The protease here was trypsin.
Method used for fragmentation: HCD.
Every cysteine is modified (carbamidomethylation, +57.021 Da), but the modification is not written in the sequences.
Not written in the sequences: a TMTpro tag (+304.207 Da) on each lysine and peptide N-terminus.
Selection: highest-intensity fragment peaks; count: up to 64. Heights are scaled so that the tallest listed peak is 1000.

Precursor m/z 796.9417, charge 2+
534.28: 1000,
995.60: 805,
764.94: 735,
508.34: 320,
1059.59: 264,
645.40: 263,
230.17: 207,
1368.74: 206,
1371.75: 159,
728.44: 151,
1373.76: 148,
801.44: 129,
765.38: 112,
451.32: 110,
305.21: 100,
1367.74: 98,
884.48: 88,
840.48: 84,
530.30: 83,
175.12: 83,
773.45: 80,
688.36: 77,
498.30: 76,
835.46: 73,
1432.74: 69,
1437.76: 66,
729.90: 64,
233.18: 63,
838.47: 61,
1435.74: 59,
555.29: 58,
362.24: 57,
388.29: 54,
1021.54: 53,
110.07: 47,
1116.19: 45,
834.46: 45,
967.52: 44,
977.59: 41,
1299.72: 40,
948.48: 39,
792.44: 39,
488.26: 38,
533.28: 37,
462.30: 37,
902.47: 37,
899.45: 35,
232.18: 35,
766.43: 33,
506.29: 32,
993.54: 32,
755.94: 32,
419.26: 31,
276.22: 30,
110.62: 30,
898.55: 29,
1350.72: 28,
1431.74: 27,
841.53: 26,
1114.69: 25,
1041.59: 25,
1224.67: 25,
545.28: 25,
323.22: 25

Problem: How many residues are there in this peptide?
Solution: Its length is 10 residues.

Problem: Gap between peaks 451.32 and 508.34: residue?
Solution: The two peaks differ by 57.02; this matches glycine (G), residue mass 57.02.

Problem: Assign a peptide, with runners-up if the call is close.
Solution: GGDPGLM[Oxidation]HGK [almost certain, 99%]

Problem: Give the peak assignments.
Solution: 110.07: imm(H); 305.21: whole tag; 362.24: b1; 419.26: b2; 451.32: y1; 498.30: y7-CH4SO²⁺; 506.29: a3; 508.34: y2; 530.30: y7²⁺; 534.28: b3; 645.40: y3; 688.36: b5; 728.44: y4-CH4SO; 764.94: parent-CH4SO²⁺; 773.45: a6; 792.44: y4; 801.44: b6; 884.48: b7-CH4SO; 898.55: y6-CH4SO; 948.48: b7; 995.60: y7-CH4SO; 1021.54: b8-CH4SO; 1059.59: y7

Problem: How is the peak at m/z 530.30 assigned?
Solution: Peak at m/z 530.30, assigned y7²⁺: the last 7 residues (PGLMHGK), charge 2+.

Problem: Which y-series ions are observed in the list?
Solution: y1, y2, y3, y4 and y7.

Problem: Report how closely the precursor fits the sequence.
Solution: Calculated m/z: 796.9392; error: +3.2 ppm.

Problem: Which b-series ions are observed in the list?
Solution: b1, b2, b3, b5, b6 and b7.